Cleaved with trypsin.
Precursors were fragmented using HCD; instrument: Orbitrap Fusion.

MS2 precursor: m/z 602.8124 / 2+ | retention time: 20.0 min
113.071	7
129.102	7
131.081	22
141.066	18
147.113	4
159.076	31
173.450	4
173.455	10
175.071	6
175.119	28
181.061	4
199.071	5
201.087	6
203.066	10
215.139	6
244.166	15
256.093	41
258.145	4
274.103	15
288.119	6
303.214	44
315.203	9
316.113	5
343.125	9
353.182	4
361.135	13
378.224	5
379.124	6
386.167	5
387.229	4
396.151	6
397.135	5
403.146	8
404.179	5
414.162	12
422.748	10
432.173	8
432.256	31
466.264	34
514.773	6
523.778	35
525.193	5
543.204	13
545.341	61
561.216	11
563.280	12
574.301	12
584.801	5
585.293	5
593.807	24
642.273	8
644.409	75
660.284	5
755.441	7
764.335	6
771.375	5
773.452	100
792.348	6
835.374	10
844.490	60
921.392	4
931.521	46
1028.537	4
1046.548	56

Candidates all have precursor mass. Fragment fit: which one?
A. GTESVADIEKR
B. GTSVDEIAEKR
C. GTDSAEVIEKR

GTDSAEVIEKR, labeled C. The number of matched b and y ions is 10 for A, 7 for B and 20 for C.

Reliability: confident, 99%
Explained peaks: 175.119 is y1 | 303.214 is y2 | 432.256 is y3 | 545.341 is y4 | 644.409 is y5 | 773.452 is y6 | 387.229 is y6^2+ | 844.490 is y7 | 422.748 is y7^2+ | 931.521 is y8 | 466.264 is y8^2+ | 1046.548 is y9 | 523.778 is y9^2+ | 574.301 is y10^2+ | 159.076 is b2 | 274.103 is b3 | 361.135 is b4 | 432.173 is b5 | 561.216 is b6 | 660.284 is b7 | 755.441 is y6-18 | 378.224 is y6-18^2+ | 1028.537 is y9-18 | 514.773 is y9-18^2+ | 141.066 is b2-18 | 256.093 is b3-18 | 343.125 is b4-18 | 414.162 is b5-18 | 543.204 is b6-18 | 642.273 is b7-18 | 131.081 is a2 | 404.179 is a5 | 593.807 is prec-18^2+ | 175.071 is DS-28 internal | 201.087 is AE internal | 203.066 is DS internal | 258.145 is EK internal | 288.119 is SAE internal | 403.146 is DSAE internal